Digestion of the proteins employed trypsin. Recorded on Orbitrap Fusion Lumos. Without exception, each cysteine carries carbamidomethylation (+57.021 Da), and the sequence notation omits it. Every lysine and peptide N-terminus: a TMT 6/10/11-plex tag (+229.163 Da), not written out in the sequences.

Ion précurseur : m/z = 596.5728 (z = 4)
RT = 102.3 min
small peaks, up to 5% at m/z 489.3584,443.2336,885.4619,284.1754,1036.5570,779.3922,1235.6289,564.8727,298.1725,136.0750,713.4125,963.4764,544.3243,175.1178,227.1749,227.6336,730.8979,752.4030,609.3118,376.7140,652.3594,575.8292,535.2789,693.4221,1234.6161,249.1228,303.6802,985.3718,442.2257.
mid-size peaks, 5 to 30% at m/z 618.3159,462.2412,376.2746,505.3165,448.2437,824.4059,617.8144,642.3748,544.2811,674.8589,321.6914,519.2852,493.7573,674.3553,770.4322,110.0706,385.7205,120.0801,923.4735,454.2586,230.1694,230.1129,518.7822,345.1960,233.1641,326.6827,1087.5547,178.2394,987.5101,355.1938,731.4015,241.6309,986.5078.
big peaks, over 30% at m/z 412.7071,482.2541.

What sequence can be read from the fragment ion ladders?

Precursor at m/z 596.5728 and 4+, hence neutral mass 2382.262 Da.

y ions in order from the C-terminus, measured from water plus a proton (19.018):
y1 376.2746: +357.2568 = K(+229.16)
y2 505.3165: +129.0419 = E
y3 642.3748: +137.0583 = H
y4 713.4125: +71.0377 = A
y5 770.4322: +57.0197 = G
y6 885.4619: +115.0297 = D
y7 986.5078: +101.0459 = T
y8 1087.5547: +101.0469 = T
y9 1234.6161: +147.0614 = F
Delta (MH+ - last y): 1148.65 = unidentified residues

b ions in order from the N-terminus, measured from a proton (1.007):
b1 345.1960: +344.1887 = D with the terminal +229.16
b2 482.2541: +137.0581 = H
b4 652.3594: +170.1053 = possibly A + V, or G + L/I (order not shown)
b6 824.4059: +172.0465 = possibly D + G (order not shown)
b7 923.4735: +99.0676 = V
b8 1036.5570: +113.0835 = L/I

Joining the ladders at b 1036.5570 and y 1234.6161: 113.10 = L/I

Putting the steps together: DH[170.1053][172.0465]VLLFTTDGAHEK. This is not a full sequence. L is written for L/I.

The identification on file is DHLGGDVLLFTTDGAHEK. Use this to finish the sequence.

LG weighs 170.106, for the gap of 170.1053.
GD weighs 172.048, for the gap of 172.0465.
Whole peptide: calculated 2382.259 Da, measured 2382.262.

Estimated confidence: 99%
Ion assignments: y1 = 376.2746, y2 = 505.3165, y3 = 642.3748, y3++ = 321.6914, y4 = 713.4125, y5 = 770.4322, y5++ = 385.7205, y6 = 885.4619, y6++ = 443.2336, y7 = 986.5078, y7++ = 493.7573, y8 = 1087.5547, y8++ = 544.2811, y9 = 1234.6161, y9++ = 617.8144, y10++ = 674.3553, y11++ = 730.8979, b1 = 345.1960, b2 = 482.2541, b2++ = 241.6309, b3++ = 298.1725, b4 = 652.3594, b4++ = 326.6827, b5++ = 355.1938, b6 = 824.4059, b6++ = 412.7071, b7 = 923.4735, b7++ = 462.2412, b8 = 1036.5570, b8++ = 518.7822, y5-H2O++ = 376.7140, y8-H2O++ = 535.2789, a2 = 454.2586, int. LL = 227.1749, int. FT = 249.1228, H immonium = 110.0706, F immonium = 120.0801, tag ion = 230.1694, y9++ isotope = 618.3159, y10++ isotope = 674.8589, y11++ isotope = 731.4015, y7 isotope = 987.5101, y9 isotope = 1235.6289